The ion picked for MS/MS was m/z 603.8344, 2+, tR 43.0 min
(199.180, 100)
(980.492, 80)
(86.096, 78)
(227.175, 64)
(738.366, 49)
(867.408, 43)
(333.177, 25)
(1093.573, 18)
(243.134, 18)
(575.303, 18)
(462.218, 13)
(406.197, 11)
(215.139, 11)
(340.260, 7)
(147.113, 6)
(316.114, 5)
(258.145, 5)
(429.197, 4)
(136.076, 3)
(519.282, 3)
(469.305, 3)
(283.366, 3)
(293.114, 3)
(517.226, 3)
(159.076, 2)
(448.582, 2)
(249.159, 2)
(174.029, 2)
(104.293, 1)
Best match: LLLEYLEE[Carbamidomethyl]K
ID confidence: about even
Other possibilities: LLLEYLE[Carbamidomethyl]EK (less likely)
The peaks do not settle the modification site.
Fragment assignments (top candidate):
y1 +K: 147.11
y2 +E[Carbamidomethyl]: 333.18
y3 +E: 462.22
y4 +L: 575.30
y5 +Y: 738.37
y6 +E: 867.41
y7 +L: 980.49
y8 +L: 1093.57
b2 +LL: 227.18
b3 +L: 340.26
b4 +E: 469.31
a2: 199.18
internal LE-CO: 215.14
internal LE: 243.13
internal EY: 293.11
internal EE[Carbamidomethyl]: 316.11
internal LEY: 406.20
internal LEE[Carbamidomethyl]: 429.20
internal LLEY: 519.28
L/I immonium: 86.10
Y immonium: 136.08

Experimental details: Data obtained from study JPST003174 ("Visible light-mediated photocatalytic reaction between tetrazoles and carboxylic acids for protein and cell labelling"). Recorded for this sample: material: glutathione S-transferase protein. Protease used: trypsin. The spectra were recorded with HCD fragmentation.